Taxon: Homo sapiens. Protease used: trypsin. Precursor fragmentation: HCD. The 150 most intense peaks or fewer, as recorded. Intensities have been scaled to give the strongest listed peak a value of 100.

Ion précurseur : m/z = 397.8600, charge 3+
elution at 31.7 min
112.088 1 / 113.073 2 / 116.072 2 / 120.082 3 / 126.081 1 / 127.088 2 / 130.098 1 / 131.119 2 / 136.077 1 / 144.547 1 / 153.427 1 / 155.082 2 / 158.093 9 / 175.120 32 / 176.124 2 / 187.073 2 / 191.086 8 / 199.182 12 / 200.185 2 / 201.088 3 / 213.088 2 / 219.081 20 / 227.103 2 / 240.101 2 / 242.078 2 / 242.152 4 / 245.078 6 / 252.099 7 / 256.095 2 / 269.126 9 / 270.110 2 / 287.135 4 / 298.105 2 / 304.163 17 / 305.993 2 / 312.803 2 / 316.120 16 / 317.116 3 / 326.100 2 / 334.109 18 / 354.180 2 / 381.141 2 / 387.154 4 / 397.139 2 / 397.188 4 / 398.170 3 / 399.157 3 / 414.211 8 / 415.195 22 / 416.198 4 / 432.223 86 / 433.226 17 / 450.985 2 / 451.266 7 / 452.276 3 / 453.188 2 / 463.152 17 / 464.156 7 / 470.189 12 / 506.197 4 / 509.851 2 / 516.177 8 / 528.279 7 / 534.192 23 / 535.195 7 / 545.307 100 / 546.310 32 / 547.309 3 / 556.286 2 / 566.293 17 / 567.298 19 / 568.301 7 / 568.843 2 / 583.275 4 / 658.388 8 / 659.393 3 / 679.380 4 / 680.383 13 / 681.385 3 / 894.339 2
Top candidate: M[+15.9949]ADEAILQER
Confidence: 90%
Also possible: none close
Calculated monoisotopic mass: 1190.5601 Da
Precursor error: -1.6 ppm
Intensity explained: 73%
Bond coverage: 8 of 9
Neutral mass: 1190.558 Da
Ions assigned:
- immonium R-NH3, 112.088
- b2-CH4SO+, 155.082
- y1-NH3+, 158.093
- y1+, 175.120
- y1+ iso1, 176.124
- int. AD, 187.073
- a2+, 191.086
- int. EA, 201.088
- b2+, 219.081
- int. LQ, 242.152
- int. DE, 245.078
- b3-CH4SO+, 270.110
- y2-NH3+, 287.135
- y2+, 304.163
- b3+, 334.109
- int. ADEA, 387.154
- y3-H2O+, 414.211
- y3-NH3+, 415.195
- y3-NH3+ iso1, 416.198
- y3+, 432.223
- y3+ iso1, 433.226
- b4+, 463.152
- b4+ iso1, 464.156
- b5-CH4SO+, 470.189
- a5+, 506.197
- b5-H2O+, 516.177
- y4-NH3+, 528.279
- b5+, 534.192
- b5+ iso1, 535.195
- y4+, 545.307
- y4+ iso1, 546.310
- y4+ iso2, 547.309
- b6-CH4SO+, 583.275
- y5+, 658.388
- y5+ iso1, 659.393